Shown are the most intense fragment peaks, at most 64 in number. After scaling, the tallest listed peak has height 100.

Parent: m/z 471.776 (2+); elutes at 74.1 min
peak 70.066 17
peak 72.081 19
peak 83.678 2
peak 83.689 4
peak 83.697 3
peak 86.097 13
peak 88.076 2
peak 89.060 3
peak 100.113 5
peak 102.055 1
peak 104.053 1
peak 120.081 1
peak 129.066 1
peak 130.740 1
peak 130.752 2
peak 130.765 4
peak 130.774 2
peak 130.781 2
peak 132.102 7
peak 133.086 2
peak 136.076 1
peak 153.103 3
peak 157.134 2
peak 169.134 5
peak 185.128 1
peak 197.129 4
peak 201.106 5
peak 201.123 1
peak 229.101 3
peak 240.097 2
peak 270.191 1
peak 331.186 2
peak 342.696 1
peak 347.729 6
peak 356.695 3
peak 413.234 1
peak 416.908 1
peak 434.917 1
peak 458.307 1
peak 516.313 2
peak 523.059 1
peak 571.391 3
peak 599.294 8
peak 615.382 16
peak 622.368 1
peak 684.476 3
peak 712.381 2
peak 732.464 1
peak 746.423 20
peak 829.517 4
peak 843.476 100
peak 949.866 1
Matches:
1. VPMVRDLL - 99%
Modifications: none
Chemical formula: C42H75N11O11S
Theoretical neutral mass: 941.5368 Da
Backbone bonds with an ion: 5 of 7
Protein match: Galectin-3-binding protein (LGALS3BP, Q08380)
Protein positions: 202-209
Taxon: Homo sapiens
Observed mass: 941.537 Da
Order taken from the database: R5-L7
Marked peaks:
peak 70.066 17 <imm(P)>
peak 72.081 19 <imm(V)>
peak 83.678 2 <?>
peak 83.689 4 <?>
peak 83.697 3 <?>
peak 86.097 13 <imm(L/I)>
peak 88.076 2 <?>
peak 89.060 3 <?>
peak 100.113 5 <?>
peak 102.055 1 <?>
peak 104.053 1 <imm(M)>
peak 120.081 1 <?>
peak 129.066 1 <?>
peak 130.740 1 <?>
peak 130.752 2 <?>
peak 130.765 4 <?>
peak 130.774 2 <?>
peak 130.781 2 <?>
peak 132.102 7 <y1>
peak 133.086 2 <?>
peak 136.076 1 <?>
peak 153.103 3 <?>
peak 157.134 2 <?>
peak 169.134 5 <a2>
peak 185.128 1 <?>
peak 197.129 4 <b2>
peak 201.106 5 <int. PM-CO>
peak 201.123 1 <?>
peak 229.101 3 <int. PM>
peak 240.097 2 <?>
peak 270.191 1 <?>
peak 331.186 2 <?>
peak 342.696 1 <?>
peak 347.729 6 <?>
peak 356.695 3 <?>
peak 413.234 1 <y7-H2O^2>
peak 416.908 1 <?>
peak 434.917 1 <?>
peak 458.307 1 <?>
peak 516.313 2 <y4>
peak 523.059 1 <?>
peak 571.391 3 <?>
peak 599.294 8 <int. PMVRD>
peak 615.382 16 <y5>
peak 622.368 1 <?>
peak 684.476 3 <?>
peak 712.381 2 <int. PMVRDL>
peak 732.464 1 <?>
peak 746.423 20 <y6>
peak 829.517 4 <?>
peak 843.476 100 <y7>
peak 949.866 1 <?>

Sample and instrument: Sampled organism(s): Homo sapiens. Experimental condition: material: lung tumor tissue; clinical group: non-small cell lung carcinoma; extract: MHC class I immunoprecipitation (W6/32), eluted peptides. These are peptides measured without any protease digest. Recorded on orbitrap.